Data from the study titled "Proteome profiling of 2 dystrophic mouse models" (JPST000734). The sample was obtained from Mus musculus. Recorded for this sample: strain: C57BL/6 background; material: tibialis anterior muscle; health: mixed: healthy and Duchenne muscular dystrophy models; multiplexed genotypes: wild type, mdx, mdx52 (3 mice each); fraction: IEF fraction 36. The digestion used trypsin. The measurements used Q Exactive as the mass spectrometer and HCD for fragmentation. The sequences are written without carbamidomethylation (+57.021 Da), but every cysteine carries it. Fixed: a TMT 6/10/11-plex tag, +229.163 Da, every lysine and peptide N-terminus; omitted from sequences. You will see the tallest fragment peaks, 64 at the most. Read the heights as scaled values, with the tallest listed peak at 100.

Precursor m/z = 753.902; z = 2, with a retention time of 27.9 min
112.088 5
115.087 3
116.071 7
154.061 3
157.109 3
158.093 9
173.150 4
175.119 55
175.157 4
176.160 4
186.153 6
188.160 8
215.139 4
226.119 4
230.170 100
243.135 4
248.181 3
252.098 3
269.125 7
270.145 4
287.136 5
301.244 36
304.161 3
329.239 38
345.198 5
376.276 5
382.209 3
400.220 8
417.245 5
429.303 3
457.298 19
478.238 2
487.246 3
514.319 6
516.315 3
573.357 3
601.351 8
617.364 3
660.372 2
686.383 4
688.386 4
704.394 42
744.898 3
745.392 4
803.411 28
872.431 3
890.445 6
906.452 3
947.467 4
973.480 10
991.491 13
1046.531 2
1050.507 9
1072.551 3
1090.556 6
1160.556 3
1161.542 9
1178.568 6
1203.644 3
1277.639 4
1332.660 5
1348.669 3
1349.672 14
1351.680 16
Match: VQGSSDSTVLER
Match confidence: very high
Could also be: none in contention
Modified residues: only the fixed ones; Formula: C59[13C]4H108N17[15N]O24; Calculated mass: 1505.7888 Da; Intensity explained: 79%; Bonds covered: 11 of 11; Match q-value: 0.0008; Observed mass: 1505.789 Da; Stretches of unproven order: none
Peak labels:
112.088 5 imm(R-17)
115.087 3 none
116.071 7 none
154.061 3 none
157.109 3 y1-18
158.093 9 y1-17
173.150 4 none
175.119 55 y1
175.157 4 none
176.160 4 none
186.153 6 none
188.160 8 none
215.139 4 internal LE-28
226.119 4 none
230.170 100 whole tag
243.135 4 internal LE
248.181 3 none
252.098 3 none
269.125 7 none
270.145 4 none
287.136 5 y2-17
301.244 36 a1
304.161 3 y2
329.239 38 b1
345.198 5 none
376.276 5 none
382.209 3 none
400.220 8 y3-17
417.245 5 y3
429.303 3 a2
457.298 19 b2
478.238 2 none
487.246 3 none
514.319 6 b3
516.315 3 y4
573.357 3 a4
601.351 8 b4
617.364 3 y5
660.372 2 none
686.383 4 y6-18
688.386 4 b5
704.394 42 y6
744.898 3 p-18^2+
745.392 4 p-17^2+
803.411 28 b6
872.431 3 b7-18
890.445 6 b7
906.452 3 y8
947.467 4 none
973.480 10 b8-18
991.491 13 b8
1046.531 2 none
1050.507 9 y10
1072.551 3 b9-18
1090.556 6 b9
1160.556 3 y11-18
1161.542 9 y11-17
1178.568 6 y11
1203.644 3 b10
1277.639 4 none
1332.660 5 none
1348.669 3 none
1349.672 14 none
1351.680 16 none